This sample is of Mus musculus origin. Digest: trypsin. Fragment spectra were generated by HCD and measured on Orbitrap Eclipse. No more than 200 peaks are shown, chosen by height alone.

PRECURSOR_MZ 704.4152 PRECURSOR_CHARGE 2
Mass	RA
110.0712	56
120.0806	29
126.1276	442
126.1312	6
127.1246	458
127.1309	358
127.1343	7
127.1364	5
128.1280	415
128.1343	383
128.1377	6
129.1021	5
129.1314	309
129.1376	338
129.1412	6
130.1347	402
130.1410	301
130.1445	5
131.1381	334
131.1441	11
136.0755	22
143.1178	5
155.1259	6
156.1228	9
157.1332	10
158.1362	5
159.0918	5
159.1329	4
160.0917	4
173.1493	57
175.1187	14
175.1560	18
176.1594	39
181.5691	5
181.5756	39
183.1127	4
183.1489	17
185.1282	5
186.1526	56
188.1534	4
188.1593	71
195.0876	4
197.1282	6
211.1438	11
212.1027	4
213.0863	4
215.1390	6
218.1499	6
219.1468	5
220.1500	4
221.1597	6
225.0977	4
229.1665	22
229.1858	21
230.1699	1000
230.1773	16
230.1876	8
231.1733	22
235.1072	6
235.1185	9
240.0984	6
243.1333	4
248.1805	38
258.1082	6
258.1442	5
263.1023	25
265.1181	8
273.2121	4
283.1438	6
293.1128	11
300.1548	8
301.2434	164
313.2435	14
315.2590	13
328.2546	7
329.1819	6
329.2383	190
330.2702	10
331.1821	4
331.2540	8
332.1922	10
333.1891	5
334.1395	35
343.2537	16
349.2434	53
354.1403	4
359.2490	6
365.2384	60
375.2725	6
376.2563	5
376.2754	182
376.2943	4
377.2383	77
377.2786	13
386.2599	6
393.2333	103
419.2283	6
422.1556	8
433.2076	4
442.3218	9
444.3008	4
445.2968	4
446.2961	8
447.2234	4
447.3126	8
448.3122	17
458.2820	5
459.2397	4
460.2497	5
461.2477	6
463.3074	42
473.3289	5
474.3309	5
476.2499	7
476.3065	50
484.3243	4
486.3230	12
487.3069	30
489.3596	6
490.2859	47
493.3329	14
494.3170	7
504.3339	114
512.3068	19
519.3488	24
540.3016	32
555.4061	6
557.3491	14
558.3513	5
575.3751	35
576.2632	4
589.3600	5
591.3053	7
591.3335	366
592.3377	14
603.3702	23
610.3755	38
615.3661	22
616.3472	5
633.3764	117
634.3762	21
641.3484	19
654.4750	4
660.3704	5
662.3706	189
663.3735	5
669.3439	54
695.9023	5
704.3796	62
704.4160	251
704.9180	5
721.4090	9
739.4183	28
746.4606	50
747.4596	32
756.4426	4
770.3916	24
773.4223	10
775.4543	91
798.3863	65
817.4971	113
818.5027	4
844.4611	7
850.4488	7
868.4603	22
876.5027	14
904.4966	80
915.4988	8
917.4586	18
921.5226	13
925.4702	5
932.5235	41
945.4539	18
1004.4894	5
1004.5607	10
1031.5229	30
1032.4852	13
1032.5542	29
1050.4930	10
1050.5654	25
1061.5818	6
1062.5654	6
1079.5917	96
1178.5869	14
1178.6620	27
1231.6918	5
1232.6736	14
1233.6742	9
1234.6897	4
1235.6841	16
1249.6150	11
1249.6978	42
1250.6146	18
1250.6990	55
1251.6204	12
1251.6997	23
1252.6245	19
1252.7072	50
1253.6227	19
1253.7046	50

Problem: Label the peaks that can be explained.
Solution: 376.2754 (y1 +K[TMT6plex]) | 504.3339 (y2 +Q) | 633.3764 (y3 +E) | 746.4606 (y4 +I) | 817.4971 (y5 +A) | 932.5235 (y6 +D) | 1079.5917 (y7 +F) | 540.3016 (y7++) | 329.2383 (b1 +[TMT6plex]-V) | 476.3065 (b2 +F) | 591.3335 (b3 +D) | 662.3706 (b4 +A) | 775.4543 (b5 +I) | 904.4966 (b6 +E) | 1032.5542 (b7 +Q) | 359.2490 (y1-NH3) | 486.3230 (y2-H2O) | 487.3069 (y2-NH3) | 615.3661 (y3-H2O) | 616.3472 (y3-NH3) | 915.4988 (y6-NH3) | 1061.5818 (y7-H2O) | 1062.5654 (y7-NH3) | 301.2434 (a1) | 448.3122 (a2) | 634.3762 (a4) | 747.4596 (a5) | 876.5027 (a6) | 1004.5607 (a7) | 695.9023 (parent-NH3++) | 704.4160 (parent++) | 157.1332 (int(AI-CO)) | 185.1282 (int(AI)) | 215.1390 (int(IE-CO)) | 235.1072 (int(FD-CO)) | 240.0984 (int(EQ-H2O)) | 243.1333 (int(IE)) | 258.1082 (int(EQ)) | 263.1023 (int(FD)) | 300.1548 (int(DAI)) | 334.1395 (int(FDA)) | 447.2234 (int(FDAI)) | 120.0806 (immonium F) | 230.1699 (intact tag) | 126.1276 (reporter) | 126.1312 (reporter) | 127.1246 (reporter) | 127.1309 (reporter) | 127.1343 (reporter) | 127.1364 (reporter) | 128.1280 (reporter) | 128.1343 (reporter) | 128.1377 (reporter) | 129.1314 (reporter) | 129.1376 (reporter) | 129.1412 (reporter) | 130.1347 (reporter) | 130.1410 (reporter) | 130.1445 (reporter) | 131.1381 (reporter) | 131.1441 (reporter) | 231.1733 (intact tag isotope) | 377.2786 (y1 isotope) | 592.3377 (b3 isotope) | 663.3735 (b4 isotope) | 704.9180 (parent++ isotope) | 818.5027 (y5 isotope)

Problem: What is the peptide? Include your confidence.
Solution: {"[TMT6plex]-VFDAIEQK[TMT6plex]": "firm"}